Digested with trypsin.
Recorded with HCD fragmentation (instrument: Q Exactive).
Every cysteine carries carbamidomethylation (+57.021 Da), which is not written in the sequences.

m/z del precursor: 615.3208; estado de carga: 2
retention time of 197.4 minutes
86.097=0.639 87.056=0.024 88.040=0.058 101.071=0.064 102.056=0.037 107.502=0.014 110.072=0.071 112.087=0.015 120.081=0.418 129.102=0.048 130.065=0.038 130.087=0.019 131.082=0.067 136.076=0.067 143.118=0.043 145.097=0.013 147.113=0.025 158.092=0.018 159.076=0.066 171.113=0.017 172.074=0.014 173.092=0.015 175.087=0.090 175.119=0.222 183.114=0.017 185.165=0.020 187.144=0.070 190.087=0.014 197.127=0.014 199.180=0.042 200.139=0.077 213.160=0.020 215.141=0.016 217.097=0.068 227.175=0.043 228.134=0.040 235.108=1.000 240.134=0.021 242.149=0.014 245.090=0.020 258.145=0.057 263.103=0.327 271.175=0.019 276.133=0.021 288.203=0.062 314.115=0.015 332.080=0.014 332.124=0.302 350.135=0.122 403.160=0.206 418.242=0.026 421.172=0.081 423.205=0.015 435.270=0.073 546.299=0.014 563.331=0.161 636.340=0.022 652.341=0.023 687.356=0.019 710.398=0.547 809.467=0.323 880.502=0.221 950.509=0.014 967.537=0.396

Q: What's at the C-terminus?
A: The residue is arginine (R).

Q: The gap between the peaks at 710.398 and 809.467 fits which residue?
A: gap=99.069; residue=valine (V); residue mass=99.068

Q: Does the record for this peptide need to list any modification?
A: No modifications to list.

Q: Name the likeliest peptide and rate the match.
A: DFSAVFQFLR
P(correct): 99%

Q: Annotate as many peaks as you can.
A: 175.119 y1, 288.203 y2, 435.270 y3, 563.331 y4, 710.398 y5, 809.467 y6, 880.502 y7, 967.537 y8, 263.103 b2, 350.135 b3, 421.172 b4, 158.092 y1-NH3, 271.175 y2-NH3, 418.242 y3-NH3, 546.299 y4-NH3, 950.509 y8-NH3, 245.090 b2-H2O, 332.124 b3-H2O, 403.160 b4-H2O, 88.040 a1, 235.108 a2, 131.082 internal-SA-CO, 143.118 internal-AV-CO, 159.076 internal-SA, 171.113 internal-AV, 240.134 internal-SAV-H2O, 258.145 internal-SAV, 276.133 internal-FQ, 423.205 internal-FQF, 86.097 L/I immonium, 101.071 Q immonium, 112.087 R-NH3 immonium, 120.081 F immonium

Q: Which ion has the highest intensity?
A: The signal at m/z 235.108 corresponds to a2, namely the first 2 residues (DF), charge 1+, minus CO.

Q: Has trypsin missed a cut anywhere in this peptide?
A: It has none.

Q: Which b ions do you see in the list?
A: b2, b3 and b4.

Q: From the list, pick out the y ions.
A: y1, y2, y3, y4, y5, y6, y7 and y8.